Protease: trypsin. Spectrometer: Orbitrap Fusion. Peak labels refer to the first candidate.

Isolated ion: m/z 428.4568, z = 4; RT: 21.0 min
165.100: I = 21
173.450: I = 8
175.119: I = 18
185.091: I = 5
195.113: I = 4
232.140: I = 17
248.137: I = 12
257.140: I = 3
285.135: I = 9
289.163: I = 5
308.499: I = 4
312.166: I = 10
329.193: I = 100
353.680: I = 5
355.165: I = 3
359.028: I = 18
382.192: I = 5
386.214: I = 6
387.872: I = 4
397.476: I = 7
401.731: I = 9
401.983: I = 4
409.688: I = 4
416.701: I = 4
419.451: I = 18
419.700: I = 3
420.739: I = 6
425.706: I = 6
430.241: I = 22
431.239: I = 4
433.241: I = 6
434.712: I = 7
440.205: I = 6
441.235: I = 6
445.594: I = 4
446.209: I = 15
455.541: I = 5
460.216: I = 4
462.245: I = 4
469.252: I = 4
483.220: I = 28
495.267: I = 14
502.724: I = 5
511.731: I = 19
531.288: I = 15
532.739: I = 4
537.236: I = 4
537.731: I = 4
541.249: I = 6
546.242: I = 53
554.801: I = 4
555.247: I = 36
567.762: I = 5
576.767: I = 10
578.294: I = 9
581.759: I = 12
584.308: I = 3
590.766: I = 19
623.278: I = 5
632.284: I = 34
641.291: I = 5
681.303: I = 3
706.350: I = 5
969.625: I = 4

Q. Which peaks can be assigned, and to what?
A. {"y3": 329.19, "b10-H2O^2+": 546.24, "b10^2+": 555.25, "b12-H2O^2+": 632.28, "b8^2+": 483.22, "y4": 430.24, "y3^2+": 165.10, "b11^2+": 590.77, "b9^2+": 511.73, "y1": 175.12, "y2": 232.14, "y5": 531.29, "b11-H2O^2+": 581.76, "y3-NH3": 312.17, "b4": 578.29, "b2": 285.14, "b7^2+": 425.71, "b3": 441.24, "b6^2+": 382.19, "b9-H2O^2+": 502.72, "b5": 706.35, "b12^2+": 641.29, "b5^2+": 353.68, "b7-H2O^2+": 416.70, "a2": 257.14}

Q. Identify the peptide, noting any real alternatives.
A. FHRHQGSN(+0.98)GSATTPGR [high]

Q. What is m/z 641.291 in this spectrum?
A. mz=641.291; ion=b12^2+; description=the first 12 residues (FHRHQGSNGSAT), charge 2+

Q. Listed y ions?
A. y1, y2, y3, y4 and y5.